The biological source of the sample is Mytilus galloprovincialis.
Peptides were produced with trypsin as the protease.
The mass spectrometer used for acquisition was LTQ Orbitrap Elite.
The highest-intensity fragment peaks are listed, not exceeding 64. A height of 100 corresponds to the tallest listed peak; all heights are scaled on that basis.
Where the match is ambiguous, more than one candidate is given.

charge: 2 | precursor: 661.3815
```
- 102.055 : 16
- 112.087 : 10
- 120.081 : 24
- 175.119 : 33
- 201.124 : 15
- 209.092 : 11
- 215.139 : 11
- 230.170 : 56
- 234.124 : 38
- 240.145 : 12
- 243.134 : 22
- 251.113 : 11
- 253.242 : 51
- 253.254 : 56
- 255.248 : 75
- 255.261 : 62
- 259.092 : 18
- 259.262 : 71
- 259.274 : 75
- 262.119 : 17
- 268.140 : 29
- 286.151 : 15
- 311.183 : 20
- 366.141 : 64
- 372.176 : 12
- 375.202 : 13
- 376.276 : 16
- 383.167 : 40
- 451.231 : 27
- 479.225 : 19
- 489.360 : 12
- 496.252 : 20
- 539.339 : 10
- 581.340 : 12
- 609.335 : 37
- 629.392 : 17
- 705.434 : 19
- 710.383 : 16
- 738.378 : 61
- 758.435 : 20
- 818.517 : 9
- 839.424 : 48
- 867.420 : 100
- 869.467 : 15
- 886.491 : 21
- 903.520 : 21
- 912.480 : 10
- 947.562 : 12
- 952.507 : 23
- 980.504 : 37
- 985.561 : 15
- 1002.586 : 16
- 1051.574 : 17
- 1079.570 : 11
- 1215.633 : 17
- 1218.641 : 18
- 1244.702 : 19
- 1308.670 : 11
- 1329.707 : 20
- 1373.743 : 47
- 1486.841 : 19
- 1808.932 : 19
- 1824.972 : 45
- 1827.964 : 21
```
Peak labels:
| m/z | ion |
|---|---|
| 102.055 | imm. E |
| 120.081 | imm. F |
| 230.170 | whole tag |
| 234.124 | a_2 |
| 262.119 | b_2 |
| 375.202 | b_3 |
| 376.276 | y_1 |
| 489.360 | y_2 |
| 705.434 | y_4 |
| 818.517 | y_5 |
| 947.562 | y_6 |
Best match: NFLELSELK(+229.16) (85%)
Explained intensity: 13%
Bond coverage: 6 of 8
Protein match: V-type proton ATPase subunit a (MGAL_10B027985, A0A8B6DAR5)
Position in protein: 122-130
Measured neutral mass: 1320.748 Da
Residues the ladder does not order: N1-F2, S6-E7